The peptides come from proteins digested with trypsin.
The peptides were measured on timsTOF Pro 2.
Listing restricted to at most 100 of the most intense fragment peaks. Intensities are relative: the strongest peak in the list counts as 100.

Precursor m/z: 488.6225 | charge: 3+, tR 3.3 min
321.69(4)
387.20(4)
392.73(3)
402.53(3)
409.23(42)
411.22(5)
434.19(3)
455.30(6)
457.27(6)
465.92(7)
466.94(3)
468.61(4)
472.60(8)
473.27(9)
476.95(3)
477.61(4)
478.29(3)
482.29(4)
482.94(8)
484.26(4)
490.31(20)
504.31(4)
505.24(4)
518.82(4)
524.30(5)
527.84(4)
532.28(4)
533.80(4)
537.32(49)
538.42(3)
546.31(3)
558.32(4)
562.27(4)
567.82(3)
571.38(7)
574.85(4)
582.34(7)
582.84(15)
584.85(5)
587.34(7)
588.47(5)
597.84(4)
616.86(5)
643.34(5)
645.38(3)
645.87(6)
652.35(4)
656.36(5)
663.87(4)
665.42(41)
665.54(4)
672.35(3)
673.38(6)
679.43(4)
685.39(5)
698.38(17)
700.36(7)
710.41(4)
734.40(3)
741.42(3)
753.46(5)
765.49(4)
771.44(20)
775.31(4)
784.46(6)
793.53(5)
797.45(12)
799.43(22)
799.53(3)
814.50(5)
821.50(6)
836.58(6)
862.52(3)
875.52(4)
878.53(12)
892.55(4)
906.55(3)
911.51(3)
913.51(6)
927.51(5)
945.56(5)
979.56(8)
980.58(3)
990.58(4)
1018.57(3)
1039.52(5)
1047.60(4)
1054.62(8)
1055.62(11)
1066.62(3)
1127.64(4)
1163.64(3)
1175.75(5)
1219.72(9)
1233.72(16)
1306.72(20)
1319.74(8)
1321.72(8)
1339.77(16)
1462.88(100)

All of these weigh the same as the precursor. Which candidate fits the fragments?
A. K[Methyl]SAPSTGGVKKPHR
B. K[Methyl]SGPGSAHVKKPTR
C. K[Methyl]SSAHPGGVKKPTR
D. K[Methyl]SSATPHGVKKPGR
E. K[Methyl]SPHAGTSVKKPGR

Which one? A, K[Methyl]SAPSTGGVKKPHR.

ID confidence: strong
Annotation: 409.23 = y3 | 537.32 = y4 | 665.42 = y5 | 821.50 = y7 | 878.53 = y8 | 979.56 = y9 | 1066.62 = y10 | 533.80 = y10 2+ | 1163.64 = y11 | 582.34 = y11 2+ | 1321.72 = y13 | 643.34 = b7 | 700.36 = b8 | 799.43 = b9 | 927.51 = b10 | 1055.62 = b11 | 652.35 = y13-H2O 2+ | 567.82 = b12-H2O 2+ | 482.94 = precursor-NH3 3+